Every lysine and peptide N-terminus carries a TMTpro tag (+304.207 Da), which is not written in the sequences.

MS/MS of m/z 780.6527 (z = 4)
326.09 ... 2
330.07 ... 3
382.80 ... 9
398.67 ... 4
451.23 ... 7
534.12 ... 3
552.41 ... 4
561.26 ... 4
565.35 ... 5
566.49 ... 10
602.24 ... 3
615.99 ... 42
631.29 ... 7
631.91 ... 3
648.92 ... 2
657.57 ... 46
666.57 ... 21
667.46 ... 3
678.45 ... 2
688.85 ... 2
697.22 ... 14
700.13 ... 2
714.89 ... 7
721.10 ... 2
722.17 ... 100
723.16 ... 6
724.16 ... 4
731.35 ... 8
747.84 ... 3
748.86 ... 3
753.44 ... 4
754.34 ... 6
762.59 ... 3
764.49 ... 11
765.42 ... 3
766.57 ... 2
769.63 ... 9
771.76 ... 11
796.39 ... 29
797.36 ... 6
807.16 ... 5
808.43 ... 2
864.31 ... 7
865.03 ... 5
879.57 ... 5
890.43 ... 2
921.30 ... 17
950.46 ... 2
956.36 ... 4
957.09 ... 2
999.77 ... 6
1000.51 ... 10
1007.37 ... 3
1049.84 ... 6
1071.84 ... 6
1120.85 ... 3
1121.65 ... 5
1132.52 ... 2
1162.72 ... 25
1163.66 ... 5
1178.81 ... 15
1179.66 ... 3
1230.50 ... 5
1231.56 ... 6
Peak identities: no assignments
Interpretation: unassigned

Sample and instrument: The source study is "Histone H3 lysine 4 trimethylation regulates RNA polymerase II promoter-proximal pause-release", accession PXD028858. Taxonomy: Mus musculus. Sample details: strain: E14 embryonic stem cells, DPY30-mAID; material: cells; extract: immunoprecipitate; mixed conditions: vehicle (DMSO) 0 h and auxin 8 h; anti-RNA polymerase II and IgG control pull-downs. Protein cleavage by trypsin. Precursors were fragmented using CID; instrument: Orbitrap Fusion Lumos. Expect fragment mass errors of up to 0.5 m/z.